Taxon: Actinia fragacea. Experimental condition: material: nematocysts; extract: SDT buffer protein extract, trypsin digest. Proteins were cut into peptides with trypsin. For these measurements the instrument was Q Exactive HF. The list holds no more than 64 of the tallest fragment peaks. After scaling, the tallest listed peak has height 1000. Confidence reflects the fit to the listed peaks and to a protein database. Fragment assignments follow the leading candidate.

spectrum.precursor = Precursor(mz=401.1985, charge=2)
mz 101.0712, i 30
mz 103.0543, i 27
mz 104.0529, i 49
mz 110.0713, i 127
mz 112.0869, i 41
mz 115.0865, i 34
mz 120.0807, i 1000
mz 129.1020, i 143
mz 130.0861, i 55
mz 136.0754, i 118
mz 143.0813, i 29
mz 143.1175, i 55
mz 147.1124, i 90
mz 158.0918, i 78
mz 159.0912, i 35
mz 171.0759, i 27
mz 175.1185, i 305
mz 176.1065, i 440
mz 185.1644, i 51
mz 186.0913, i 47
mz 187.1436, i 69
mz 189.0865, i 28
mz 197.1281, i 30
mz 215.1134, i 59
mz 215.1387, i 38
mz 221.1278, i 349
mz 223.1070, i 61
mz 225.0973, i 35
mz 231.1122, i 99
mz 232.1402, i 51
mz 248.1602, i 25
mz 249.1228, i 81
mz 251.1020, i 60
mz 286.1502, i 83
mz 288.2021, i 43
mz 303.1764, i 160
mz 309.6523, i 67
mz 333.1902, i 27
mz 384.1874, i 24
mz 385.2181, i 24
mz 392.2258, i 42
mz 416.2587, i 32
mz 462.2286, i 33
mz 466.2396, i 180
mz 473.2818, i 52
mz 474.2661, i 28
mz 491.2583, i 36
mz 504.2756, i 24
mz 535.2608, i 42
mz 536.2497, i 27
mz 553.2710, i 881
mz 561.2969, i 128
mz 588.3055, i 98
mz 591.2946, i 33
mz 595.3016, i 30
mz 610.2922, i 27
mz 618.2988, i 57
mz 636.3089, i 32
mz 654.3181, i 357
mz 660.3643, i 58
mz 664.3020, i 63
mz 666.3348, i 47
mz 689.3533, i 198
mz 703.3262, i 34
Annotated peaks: [(175.1185, "y1 +R"), (232.1402, "y2 +G"), (303.1764, "y3 +A"), (466.2396, "y4 +Y"), (553.2710, "y5 +S"), (654.3181, "y6 +T"), (249.1228, "b2 +FT"), (158.0918, "y1-17"), (215.1134, "y2-17"), (286.1502, "y3-17"), (535.2608, "y5-18"), (536.2497, "y5-17"), (636.3089, "y6-18"), (231.1122, "b2-18"), (221.1278, "a2"), (171.0759, "internal-TS-18"), (189.0865, "internal-TS"), (223.1070, "internal-SY-28"), (251.1020, "internal-SY"), (112.0869, "imm. R-17"), (120.0807, "imm. F"), (136.0754, "imm. Y")]
Sequences that fit:
- FTSYAGR: 0.99
Mods: none
Theoretical neutral mass: 800.3817 Da
Precursor mass error: +0.9 ppm
Explained intensity: 61%
Neutral mass: 800.382 Da